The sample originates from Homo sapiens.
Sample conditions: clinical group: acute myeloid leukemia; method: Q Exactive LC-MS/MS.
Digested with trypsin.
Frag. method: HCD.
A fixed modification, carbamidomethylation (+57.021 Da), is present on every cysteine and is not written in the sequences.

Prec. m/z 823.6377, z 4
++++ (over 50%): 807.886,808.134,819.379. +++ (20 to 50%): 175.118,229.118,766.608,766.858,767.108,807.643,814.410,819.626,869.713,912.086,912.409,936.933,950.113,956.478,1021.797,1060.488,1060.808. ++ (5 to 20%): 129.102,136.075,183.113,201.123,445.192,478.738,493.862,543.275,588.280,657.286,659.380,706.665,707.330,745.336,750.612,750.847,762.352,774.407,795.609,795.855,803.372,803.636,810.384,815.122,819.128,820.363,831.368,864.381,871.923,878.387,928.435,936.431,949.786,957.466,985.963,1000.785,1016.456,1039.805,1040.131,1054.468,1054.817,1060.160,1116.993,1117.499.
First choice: LDSELKNMQDM[Oxidation]VEDYRNKYEDEINKR
Assignment confidence: 0.65
Other candidates: LDSELKNM[Oxidation]QDMVEDYRNKYEDEINKR (prob. 0.30)
Protein: Keratin, type II cytoskeletal 1 (KRT1, P04264)
Protein's organism: Homo sapiens
Measured neutral mass: 3290.522 Da
Peak assignments (best match): y1 at 175.118, y5 at 659.380, y6 at 774.407, y12^2 at 814.410, y12^3 at 543.275, y13^2 at 871.923, y14^2 at 936.431, y15^2 at 985.963, y16^3 at 706.665, y17^2 at 1116.993, y19^3 at 831.368, y21^3 at 912.086, y22^3 at 949.786, y24^3 at 1021.797, y24^4 at 766.608, y25^3 at 1060.160, b2 at 229.118, b4 at 445.192, b21^3 at 878.387, b25^3 at 1039.805, a2 at 201.123, prec-H2O^4 at 819.128, prec-NH3^4 at 819.379, Imm-Y at 136.075, y24^4+i at 766.858, y24^4+2i at 767.108, prec-NH3^4+i at 819.626, y14^2+i at 936.933, b25^3+i at 1040.131, y17^2+i at 1117.499